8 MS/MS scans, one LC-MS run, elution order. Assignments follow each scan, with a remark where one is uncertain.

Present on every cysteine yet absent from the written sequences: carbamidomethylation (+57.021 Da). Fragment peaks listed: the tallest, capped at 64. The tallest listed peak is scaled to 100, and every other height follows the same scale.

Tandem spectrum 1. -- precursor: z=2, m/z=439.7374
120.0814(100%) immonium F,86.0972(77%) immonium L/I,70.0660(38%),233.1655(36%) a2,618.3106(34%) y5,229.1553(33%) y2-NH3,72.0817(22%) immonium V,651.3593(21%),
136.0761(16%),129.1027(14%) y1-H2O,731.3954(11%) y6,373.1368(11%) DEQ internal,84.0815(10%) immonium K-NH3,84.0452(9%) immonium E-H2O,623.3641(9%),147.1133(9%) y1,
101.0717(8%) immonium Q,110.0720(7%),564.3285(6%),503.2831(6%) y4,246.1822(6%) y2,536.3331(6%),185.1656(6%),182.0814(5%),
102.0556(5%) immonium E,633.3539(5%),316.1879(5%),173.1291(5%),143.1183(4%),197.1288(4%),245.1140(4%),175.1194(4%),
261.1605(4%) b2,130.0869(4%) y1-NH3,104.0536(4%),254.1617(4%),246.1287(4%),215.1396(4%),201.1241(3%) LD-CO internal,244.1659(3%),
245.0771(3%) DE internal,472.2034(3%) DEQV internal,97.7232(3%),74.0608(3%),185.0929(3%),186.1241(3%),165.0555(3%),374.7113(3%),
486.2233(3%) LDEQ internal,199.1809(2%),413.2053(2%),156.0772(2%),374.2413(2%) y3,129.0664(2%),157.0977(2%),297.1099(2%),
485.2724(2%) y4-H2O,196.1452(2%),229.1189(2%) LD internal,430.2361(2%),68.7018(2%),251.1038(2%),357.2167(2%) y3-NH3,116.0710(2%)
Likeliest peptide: FLDEQVK, fairly confident, 95%
Modifications: none
Explained intensity: 67%
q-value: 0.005
Species: Nematostella vectensis

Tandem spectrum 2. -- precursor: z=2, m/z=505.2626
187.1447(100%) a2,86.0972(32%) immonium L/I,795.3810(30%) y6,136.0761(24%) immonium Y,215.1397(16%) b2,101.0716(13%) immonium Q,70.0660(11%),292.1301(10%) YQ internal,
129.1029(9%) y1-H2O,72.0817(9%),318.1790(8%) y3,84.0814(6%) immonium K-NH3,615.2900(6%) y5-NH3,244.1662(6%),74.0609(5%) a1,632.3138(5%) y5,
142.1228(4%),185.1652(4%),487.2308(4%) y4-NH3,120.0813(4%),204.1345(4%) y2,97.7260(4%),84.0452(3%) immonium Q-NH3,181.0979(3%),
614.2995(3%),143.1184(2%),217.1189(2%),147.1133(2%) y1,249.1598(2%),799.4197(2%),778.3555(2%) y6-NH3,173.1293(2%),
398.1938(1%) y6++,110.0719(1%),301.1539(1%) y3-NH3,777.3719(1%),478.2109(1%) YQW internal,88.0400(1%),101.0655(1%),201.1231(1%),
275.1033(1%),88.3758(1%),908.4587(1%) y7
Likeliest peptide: TIYQWNGK, fairly confident, 95%
Modifications: none
Explained intensity: 81%
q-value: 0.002
Species: Nematostella vectensis

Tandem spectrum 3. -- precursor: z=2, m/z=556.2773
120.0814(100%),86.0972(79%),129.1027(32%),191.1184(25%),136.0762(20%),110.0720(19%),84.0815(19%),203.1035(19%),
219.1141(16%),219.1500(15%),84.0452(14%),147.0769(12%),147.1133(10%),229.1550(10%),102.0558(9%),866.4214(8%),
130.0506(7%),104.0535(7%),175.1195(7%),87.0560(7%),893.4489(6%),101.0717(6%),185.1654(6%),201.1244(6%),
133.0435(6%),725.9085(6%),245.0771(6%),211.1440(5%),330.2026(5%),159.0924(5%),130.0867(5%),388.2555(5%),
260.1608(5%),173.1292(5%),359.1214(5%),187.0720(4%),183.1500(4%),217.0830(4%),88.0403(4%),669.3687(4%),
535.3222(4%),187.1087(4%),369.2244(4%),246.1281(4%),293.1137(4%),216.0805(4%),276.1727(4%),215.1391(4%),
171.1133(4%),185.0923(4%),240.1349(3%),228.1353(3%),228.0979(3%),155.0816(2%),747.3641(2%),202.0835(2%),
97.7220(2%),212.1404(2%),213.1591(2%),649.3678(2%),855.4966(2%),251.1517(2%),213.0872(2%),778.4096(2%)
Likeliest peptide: no reliable match

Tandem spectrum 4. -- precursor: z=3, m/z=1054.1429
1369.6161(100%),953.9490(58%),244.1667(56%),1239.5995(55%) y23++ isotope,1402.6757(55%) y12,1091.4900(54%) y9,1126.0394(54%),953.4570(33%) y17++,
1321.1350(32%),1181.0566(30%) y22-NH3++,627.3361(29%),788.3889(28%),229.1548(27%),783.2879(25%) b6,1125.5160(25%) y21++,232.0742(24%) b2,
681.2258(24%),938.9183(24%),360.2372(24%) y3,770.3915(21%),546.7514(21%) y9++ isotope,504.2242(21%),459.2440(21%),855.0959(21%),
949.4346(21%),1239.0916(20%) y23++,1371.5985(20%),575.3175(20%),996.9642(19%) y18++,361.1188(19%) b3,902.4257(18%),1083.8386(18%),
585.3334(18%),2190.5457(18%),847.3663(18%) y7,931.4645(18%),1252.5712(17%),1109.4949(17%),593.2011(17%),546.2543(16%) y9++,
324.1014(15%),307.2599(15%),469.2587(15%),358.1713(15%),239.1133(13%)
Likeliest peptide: ACECYVQGTVSPPGHDPTLPFPCDDKGR, fairly confident, 90%
Modifications: only the fixed ones
Explained intensity: 36%
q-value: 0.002
Species: Nematostella vectensis

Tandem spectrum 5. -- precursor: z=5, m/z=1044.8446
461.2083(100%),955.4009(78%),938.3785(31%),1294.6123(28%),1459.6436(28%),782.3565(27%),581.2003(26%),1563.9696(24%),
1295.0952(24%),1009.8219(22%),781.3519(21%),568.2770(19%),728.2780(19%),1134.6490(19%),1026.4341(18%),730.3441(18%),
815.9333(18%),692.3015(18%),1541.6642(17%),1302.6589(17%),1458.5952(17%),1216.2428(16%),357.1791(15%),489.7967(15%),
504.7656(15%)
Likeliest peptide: not identified

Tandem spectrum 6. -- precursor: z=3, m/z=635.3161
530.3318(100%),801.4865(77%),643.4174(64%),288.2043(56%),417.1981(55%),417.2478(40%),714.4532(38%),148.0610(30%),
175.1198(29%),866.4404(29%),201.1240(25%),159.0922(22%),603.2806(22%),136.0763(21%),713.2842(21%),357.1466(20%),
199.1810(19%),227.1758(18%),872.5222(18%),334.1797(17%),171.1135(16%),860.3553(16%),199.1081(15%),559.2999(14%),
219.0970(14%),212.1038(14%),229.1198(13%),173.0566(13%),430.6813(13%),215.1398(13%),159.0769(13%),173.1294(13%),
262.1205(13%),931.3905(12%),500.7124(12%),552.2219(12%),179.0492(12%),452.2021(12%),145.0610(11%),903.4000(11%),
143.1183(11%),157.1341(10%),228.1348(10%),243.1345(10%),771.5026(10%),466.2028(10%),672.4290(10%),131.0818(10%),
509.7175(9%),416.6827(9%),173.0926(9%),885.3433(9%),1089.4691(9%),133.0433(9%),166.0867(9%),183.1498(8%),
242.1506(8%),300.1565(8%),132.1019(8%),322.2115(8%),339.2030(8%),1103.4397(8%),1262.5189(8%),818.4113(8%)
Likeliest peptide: no confident match

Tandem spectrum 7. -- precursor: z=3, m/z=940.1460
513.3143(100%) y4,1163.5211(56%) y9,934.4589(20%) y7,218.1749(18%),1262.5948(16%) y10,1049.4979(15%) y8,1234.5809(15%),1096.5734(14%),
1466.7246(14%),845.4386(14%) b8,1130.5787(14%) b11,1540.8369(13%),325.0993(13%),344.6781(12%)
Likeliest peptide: SPLYVDGLLDGIEALVNDCNFPQLR, fairly confident, 90%
Modifications: only the fixed ones
Explained intensity: 70%
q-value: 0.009
Species: Nematostella vectensis

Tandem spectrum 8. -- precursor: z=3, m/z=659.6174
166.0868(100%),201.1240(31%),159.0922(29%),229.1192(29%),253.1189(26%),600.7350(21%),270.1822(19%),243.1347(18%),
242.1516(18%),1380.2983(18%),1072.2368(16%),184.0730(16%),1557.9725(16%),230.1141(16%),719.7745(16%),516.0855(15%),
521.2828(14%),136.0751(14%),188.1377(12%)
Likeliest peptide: no peptide assigned

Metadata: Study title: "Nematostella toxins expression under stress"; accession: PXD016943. Taxon: Nematostella vectensis. Sample details: material: whole polyps (3 females pooled); strain: North Carolina population; treatment: control (20 °C, normal conditions). For digestion, trypsin was used. Instrument = Q Exactive; fragmentation = HCD.